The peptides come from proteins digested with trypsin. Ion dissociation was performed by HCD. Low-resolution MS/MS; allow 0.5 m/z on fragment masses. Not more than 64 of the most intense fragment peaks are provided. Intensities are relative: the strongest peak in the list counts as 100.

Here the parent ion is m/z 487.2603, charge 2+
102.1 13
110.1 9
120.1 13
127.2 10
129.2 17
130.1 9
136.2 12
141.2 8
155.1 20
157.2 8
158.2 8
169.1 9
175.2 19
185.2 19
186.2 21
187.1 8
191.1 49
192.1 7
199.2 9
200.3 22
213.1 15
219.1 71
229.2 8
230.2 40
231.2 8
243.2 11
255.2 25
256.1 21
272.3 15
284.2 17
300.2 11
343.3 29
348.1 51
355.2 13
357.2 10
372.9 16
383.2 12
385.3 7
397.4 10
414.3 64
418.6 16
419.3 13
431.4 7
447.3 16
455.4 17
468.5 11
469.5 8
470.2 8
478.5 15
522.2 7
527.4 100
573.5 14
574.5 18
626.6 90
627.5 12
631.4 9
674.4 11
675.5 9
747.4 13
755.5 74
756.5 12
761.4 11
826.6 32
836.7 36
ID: M[Oxidation]AEVLAAPR, firm, 99%
Bonds covered: 8 of 8
Protein: Polyribonucleotide nucleotidyltransferase (pnp, Q9RSR1)
Measured neutral mass: 972.506 Da
Stretches of unproven order: none
Ions assigned: 175.2 y1, 272.3 y2, 343.3 y3, 414.3 y4, 527.4 y5, 626.6 y6, 755.5 y7, 826.6 y8, 219.1 b2, 348.1 b3, 447.3 b4, 631.4 b6, 157.2 y1-H2O, 255.2 y2-NH3, 120.1 a1, 191.1 a2, 419.3 a4, 478.5 prec-H2O^2+, 627.5 y6 isotope, 756.5 y7 isotope